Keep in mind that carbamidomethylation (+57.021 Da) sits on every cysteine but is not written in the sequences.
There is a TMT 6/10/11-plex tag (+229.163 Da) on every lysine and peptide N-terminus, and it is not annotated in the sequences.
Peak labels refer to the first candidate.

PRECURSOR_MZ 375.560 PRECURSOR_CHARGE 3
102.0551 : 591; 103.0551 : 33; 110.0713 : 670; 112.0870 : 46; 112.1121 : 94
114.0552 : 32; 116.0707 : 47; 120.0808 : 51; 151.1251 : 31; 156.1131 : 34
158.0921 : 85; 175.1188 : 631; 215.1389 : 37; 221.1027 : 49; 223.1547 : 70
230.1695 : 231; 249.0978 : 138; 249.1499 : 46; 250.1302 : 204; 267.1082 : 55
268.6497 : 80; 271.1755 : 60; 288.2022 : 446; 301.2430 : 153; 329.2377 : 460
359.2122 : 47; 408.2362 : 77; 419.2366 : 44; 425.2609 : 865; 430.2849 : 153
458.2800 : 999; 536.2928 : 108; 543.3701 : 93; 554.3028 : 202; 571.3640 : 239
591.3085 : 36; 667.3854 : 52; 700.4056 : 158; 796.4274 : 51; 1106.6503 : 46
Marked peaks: y1 +R at 175.1188, y2 +L at 288.2022, y3 +H at 425.2609, y4 +E at 554.3028, y5 +L at 667.3854, y6 +E at 796.4274, b1 +V at 329.2377, b2 +E at 458.2800, b3 +L at 571.3640, b4 +E at 700.4056, b5^2 +H at 419.2366, y1-NH3 at 158.0921, y2-NH3 at 271.1755, y3-NH3 at 408.2362, y4-H2O at 536.2928, y4-H2O^2 at 268.6497, a1 at 301.2430, a2 at 430.2849, a3 at 543.3701, int(EH-H2O) at 249.0978, int(EH) at 267.1082, immonium E at 102.0551, immonium H at 110.0713, immonium R-NH3 at 112.0870, whole tag at 230.1695
Best hit: VELEHLR
Chance of being right: 0.99
Runners-up: -
Modified residues: only the fixed ones | Chemical formula: C47[13C]4H86N13[15N]O14 | Share of listed intensity explained: 89% | Cleavages seen: 6 of 6 | Taxon: Nematostella vectensis | Order taken from the database: none

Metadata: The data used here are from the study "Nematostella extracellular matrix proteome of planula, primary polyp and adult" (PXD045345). The sample material stems from Nematostella vectensis. Conditions of this sample: material: decellularized mesoglea (extracellular matrix). Digest: trypsin. Tandem mass spectra were obtained on Q Exactive.